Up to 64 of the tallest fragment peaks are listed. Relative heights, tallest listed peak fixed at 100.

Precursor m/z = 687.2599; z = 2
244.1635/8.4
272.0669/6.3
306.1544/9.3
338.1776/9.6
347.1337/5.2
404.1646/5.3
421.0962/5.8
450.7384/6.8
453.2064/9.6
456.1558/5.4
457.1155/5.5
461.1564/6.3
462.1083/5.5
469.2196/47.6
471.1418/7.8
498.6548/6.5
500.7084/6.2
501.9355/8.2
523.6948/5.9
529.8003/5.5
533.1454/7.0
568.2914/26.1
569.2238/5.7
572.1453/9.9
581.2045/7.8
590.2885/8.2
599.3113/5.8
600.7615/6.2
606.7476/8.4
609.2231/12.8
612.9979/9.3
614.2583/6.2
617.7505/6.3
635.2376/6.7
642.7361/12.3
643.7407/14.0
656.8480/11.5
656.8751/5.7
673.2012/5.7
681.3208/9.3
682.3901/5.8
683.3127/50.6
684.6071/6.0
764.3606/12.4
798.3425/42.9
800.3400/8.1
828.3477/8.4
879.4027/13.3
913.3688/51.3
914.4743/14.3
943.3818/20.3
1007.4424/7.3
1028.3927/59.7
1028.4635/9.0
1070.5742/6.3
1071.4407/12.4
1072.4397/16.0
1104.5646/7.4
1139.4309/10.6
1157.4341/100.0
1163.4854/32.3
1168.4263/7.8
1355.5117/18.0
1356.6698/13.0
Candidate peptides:
* SEEDDDDVYMR (0.99)
Elemental formula: C54H80N14O26S; Calculated mass: 1372.5089 Da; Share of listed intensity explained: 47%; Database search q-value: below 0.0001; Order taken from the database: M10-R11
Assignments:
306.1544 y2+
469.2196 y3+
568.2914 y4+
683.3127 y5+
798.3425 y6+
913.3688 y7+
1028.3927 y8+
1157.4341 y9+
643.7407 y10++
1139.4309 y9-H2O+
635.2376 y10-NH3++

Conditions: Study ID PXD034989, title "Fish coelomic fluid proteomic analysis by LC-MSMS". Digestion enzyme: trypsin. Instrument for these spectra: timsTOF Pro.